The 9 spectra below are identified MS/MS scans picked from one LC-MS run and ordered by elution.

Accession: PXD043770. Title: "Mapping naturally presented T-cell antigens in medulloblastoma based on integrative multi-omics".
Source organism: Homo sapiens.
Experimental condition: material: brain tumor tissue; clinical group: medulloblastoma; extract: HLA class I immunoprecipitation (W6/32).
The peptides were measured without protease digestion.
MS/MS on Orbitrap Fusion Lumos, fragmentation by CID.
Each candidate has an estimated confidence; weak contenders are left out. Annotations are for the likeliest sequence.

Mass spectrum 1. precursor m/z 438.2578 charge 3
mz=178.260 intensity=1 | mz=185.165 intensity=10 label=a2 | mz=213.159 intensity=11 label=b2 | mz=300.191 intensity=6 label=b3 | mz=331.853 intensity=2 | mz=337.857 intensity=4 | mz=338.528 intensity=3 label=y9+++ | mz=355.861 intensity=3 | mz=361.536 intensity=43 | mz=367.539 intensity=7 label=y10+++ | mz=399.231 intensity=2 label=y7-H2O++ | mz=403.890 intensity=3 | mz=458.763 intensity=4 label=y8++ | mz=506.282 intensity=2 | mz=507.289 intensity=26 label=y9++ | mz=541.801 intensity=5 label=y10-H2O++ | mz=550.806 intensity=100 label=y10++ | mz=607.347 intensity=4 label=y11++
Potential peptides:
1. VLSPTVQISNRV - 0.90
Modified residues: none | Organism: Homo sapiens | Observed mass: 1311.752 Da | Order taken from the database: T5-V12

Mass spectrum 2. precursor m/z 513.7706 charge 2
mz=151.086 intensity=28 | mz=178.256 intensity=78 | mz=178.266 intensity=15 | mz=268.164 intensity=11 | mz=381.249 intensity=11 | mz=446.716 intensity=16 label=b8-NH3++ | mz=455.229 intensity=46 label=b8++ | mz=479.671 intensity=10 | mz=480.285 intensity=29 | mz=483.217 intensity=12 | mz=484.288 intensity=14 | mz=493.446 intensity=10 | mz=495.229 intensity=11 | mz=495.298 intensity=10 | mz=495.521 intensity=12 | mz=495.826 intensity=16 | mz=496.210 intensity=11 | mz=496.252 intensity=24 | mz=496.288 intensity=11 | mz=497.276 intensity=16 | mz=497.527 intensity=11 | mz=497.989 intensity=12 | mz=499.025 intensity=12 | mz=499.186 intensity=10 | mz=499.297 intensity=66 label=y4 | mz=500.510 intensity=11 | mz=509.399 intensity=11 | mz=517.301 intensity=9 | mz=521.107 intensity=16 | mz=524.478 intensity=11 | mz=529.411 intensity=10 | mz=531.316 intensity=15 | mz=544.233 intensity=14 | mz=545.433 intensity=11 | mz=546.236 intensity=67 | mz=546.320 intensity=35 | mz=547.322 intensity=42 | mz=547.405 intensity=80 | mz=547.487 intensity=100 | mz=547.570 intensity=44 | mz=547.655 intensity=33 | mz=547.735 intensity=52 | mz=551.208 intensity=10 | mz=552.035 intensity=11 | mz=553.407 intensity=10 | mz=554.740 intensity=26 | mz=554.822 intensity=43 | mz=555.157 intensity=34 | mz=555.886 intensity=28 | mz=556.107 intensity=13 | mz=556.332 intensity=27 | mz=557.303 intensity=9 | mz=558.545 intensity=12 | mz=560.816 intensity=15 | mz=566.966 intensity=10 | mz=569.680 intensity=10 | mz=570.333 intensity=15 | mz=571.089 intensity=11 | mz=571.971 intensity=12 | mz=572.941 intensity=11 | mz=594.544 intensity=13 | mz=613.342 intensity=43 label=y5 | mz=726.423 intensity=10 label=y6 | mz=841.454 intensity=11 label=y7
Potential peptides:
1. GQDINPQRV - 0.90
Modified residues: none | Organism: Homo sapiens | Observed mass: 1025.527 Da | Order taken from the database: G1-Q2, P6-R8

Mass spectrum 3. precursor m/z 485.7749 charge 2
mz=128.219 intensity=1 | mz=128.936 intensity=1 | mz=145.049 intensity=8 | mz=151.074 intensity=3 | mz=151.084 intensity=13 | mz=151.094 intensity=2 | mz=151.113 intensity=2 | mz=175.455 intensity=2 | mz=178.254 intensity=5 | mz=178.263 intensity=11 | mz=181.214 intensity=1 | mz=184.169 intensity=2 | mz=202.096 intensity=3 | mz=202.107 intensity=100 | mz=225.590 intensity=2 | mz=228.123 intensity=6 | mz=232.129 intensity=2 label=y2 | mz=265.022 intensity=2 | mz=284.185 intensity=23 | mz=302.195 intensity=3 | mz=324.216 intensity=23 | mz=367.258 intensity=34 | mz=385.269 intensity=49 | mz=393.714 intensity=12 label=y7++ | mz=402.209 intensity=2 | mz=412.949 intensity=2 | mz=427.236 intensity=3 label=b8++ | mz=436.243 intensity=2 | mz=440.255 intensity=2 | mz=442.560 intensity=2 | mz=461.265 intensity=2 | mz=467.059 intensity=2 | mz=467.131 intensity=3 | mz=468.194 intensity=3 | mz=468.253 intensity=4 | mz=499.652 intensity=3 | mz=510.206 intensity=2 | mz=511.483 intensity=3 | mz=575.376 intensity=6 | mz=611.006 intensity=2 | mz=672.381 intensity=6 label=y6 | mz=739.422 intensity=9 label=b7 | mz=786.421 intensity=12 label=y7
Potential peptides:
1. ALNGNRINV - 0.90
Modified residues: none | Organism: Homo sapiens | Observed mass: 969.535 Da | Order taken from the database: A1-L2, G4-I7

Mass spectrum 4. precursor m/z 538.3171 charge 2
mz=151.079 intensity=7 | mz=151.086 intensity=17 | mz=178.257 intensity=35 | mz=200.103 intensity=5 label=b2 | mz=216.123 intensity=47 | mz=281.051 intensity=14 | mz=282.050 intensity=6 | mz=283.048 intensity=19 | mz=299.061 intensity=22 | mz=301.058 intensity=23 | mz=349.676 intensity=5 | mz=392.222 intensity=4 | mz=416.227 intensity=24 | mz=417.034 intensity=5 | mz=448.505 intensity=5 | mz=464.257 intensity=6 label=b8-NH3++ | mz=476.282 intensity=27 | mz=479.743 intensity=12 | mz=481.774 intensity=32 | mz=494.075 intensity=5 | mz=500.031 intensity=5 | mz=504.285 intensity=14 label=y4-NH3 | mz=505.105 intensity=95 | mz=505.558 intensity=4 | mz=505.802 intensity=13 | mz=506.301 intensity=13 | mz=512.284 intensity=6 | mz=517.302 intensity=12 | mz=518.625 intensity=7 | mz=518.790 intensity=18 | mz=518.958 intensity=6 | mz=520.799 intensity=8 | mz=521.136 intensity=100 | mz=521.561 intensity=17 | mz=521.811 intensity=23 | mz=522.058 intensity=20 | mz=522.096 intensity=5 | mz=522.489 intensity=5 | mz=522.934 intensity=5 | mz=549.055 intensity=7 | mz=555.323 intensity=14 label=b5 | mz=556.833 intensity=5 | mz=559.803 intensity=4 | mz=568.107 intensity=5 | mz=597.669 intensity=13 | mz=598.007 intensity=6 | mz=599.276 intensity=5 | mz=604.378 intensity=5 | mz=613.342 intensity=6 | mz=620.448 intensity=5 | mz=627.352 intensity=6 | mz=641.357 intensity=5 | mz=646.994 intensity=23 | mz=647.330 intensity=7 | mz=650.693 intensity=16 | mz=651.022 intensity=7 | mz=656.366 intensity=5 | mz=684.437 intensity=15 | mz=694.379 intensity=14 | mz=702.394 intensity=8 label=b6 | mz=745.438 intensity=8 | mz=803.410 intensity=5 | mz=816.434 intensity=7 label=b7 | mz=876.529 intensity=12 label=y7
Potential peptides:
1. AQNKLFNKI - 0.90
Modified residues: none | Organism: Homo sapiens | Observed mass: 1074.620 Da | Order taken from the database: A1-Q2, N3-L5, K8-I9

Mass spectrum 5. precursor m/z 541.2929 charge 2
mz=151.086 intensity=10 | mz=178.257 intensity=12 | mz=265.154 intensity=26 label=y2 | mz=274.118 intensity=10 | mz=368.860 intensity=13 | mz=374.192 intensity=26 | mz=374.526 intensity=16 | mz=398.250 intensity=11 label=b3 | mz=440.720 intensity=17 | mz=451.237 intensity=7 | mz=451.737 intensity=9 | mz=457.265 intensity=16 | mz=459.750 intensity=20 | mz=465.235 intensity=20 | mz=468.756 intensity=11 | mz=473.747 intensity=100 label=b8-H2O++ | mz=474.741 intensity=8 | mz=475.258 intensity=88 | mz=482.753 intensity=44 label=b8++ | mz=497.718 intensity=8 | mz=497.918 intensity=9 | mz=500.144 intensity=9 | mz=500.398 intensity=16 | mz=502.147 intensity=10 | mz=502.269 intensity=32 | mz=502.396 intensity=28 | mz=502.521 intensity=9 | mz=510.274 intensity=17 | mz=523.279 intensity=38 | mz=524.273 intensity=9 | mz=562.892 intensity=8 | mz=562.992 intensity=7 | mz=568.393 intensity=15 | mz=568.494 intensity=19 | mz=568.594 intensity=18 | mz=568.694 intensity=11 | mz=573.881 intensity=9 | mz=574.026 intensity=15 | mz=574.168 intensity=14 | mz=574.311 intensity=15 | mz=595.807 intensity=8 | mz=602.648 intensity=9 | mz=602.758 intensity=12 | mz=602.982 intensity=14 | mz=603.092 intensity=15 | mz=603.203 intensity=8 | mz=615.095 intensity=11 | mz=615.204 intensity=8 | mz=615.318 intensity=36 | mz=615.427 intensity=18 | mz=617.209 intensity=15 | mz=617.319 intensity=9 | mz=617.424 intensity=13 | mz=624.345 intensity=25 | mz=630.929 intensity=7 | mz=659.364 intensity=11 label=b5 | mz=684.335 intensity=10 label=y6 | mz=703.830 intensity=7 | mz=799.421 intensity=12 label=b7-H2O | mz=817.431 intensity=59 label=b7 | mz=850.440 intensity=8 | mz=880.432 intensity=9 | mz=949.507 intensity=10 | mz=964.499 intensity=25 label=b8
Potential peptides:
1. RQIFNGTFV - 0.98
Modified residues: none | Organism: Homo sapiens | Observed mass: 1080.571 Da | Order taken from the database: R1-I3, F4-N5, G6-T7

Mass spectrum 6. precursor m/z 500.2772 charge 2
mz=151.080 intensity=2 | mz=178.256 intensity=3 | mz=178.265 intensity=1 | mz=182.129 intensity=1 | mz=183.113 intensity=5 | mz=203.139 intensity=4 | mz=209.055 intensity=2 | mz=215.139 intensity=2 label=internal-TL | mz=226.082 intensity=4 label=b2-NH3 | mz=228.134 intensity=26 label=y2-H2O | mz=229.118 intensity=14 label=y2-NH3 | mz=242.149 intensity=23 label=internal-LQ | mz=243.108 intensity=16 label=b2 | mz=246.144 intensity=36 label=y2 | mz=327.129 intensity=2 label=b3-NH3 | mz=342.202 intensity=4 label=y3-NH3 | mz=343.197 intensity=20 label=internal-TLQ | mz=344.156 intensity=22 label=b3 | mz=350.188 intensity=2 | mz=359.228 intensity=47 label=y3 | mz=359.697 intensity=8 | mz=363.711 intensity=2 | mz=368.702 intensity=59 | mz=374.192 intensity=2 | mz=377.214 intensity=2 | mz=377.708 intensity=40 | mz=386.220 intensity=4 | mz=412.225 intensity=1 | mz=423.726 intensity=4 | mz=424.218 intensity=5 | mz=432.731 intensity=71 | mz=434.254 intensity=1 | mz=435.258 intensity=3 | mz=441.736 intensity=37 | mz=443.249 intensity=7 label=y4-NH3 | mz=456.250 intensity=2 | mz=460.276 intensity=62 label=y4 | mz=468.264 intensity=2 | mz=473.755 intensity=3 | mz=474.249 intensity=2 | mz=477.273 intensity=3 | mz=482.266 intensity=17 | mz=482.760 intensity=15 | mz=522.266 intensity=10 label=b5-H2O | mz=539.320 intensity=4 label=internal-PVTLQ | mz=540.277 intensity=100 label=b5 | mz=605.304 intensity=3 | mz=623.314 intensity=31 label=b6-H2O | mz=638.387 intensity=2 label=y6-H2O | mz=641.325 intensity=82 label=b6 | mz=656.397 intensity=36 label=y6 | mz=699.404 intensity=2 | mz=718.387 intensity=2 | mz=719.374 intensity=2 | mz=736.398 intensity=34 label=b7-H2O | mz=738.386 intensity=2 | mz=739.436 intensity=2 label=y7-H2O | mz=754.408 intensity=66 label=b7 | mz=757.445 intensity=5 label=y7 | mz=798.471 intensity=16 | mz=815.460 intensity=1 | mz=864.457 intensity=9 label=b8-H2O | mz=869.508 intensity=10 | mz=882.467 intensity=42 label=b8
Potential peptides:
1. NQTPVTLQV - 0.99
Modified residues: none | Organism: Homo sapiens | Observed mass: 998.540 Da | Order taken from the database: N1-Q2, P4-V5

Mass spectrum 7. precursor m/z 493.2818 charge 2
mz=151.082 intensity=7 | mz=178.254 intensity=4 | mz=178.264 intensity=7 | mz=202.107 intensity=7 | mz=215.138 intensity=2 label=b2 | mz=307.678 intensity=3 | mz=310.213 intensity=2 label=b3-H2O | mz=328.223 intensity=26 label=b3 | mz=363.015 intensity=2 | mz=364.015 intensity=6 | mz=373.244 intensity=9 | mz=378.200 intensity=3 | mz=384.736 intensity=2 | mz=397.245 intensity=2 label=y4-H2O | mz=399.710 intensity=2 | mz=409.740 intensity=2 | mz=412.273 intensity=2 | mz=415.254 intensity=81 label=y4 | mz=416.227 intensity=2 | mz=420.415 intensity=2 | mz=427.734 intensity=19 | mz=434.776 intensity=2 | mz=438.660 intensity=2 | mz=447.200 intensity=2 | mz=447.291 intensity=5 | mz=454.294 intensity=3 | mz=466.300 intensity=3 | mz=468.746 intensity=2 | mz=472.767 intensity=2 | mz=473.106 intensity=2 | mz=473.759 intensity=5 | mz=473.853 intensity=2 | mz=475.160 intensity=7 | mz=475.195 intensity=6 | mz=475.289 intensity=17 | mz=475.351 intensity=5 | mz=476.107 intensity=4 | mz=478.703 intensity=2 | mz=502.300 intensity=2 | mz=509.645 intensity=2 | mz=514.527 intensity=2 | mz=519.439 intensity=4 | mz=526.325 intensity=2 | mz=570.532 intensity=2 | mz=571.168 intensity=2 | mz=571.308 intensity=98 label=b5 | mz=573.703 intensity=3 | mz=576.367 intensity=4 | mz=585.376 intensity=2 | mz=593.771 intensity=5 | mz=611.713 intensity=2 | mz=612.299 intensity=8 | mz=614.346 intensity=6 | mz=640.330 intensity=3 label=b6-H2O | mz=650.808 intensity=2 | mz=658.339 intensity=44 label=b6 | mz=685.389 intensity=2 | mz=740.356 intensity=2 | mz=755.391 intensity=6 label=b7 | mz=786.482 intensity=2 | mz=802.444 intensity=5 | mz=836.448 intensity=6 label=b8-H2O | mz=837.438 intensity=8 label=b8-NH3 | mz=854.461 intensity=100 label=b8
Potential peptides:
1. TLINESPVL - 0.99
Modified residues: none | Organism: Homo sapiens | Observed mass: 984.549 Da | Order taken from the database: T1-L2, N4-E5

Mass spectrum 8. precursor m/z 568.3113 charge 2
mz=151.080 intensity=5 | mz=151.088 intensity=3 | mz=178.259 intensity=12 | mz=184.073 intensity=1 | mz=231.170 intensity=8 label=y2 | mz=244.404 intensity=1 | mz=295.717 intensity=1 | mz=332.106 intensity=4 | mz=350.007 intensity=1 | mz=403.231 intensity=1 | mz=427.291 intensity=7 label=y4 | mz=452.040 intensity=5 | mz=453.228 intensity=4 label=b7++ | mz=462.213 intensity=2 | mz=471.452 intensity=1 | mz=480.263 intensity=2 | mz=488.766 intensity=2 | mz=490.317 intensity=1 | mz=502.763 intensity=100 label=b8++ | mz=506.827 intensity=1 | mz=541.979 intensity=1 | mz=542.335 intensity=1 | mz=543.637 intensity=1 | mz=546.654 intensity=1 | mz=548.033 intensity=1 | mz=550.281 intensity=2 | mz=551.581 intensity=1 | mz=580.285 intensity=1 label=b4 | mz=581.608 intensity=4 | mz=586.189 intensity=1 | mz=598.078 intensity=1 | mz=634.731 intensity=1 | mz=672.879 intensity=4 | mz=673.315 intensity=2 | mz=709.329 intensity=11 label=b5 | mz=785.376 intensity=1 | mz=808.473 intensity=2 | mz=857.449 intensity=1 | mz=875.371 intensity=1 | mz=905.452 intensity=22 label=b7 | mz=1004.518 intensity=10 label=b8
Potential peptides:
1. FRFEEPVVL - 0.95
Modified residues: none | Organism: Homo sapiens | Observed mass: 1134.608 Da | Order taken from the database: F1-E4, P6-V7

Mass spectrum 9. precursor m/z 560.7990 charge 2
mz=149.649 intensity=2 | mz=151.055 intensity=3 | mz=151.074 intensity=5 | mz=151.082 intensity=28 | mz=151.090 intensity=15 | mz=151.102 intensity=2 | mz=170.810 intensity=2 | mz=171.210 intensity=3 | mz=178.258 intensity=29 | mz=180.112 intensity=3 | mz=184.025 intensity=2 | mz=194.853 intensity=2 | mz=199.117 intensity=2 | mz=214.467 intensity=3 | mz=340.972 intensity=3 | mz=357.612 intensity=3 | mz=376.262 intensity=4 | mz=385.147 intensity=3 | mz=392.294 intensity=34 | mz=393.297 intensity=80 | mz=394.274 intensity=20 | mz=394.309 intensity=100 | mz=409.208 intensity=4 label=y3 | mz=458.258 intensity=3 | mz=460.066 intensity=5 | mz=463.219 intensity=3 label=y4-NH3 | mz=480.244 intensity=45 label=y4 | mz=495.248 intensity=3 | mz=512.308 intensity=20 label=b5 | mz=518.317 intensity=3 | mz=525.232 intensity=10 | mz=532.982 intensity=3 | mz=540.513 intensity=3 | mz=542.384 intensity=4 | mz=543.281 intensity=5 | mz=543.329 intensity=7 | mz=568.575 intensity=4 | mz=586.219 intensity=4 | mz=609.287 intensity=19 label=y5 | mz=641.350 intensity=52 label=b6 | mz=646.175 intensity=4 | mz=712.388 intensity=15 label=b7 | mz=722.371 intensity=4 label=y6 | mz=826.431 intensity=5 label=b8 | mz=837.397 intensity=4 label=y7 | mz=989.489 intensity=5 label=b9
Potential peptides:
1. GLIDLEANYL - 0.99
Modified residues: none | Organism: Homo sapiens | Observed mass: 1119.583 Da | Order taken from the database: G1-I3